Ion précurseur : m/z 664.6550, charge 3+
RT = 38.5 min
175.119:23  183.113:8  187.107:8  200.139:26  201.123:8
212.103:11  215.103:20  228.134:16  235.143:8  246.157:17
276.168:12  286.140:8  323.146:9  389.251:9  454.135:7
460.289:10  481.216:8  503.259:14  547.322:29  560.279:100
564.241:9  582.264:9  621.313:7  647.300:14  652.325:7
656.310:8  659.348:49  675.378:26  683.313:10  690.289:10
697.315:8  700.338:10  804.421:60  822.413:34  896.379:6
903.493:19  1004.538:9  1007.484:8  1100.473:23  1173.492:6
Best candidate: VN(deam)ASTTDPNSTVEQSALTR
Chance of being right: 95%
Could also be: none close
Mods: deamidation on N2
Monoisotopic mass: 1990.9443 Da
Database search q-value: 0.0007
Ions assigned:
804.421  y7
547.322  y5
675.378  y6
175.119  y1
215.103  b2
903.493  y8
276.168  y2
690.289  b7
460.289  y4
700.338  y13-H2O^2
1004.538  y9
389.251  y3
187.107  a2
286.140  b3

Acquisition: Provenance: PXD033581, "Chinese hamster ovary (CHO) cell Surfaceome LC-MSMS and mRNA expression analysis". Organism: Cricetulus griseus. The protein sample was treated with trypsin for digestion. Data were collected on Q Exactive HF-X.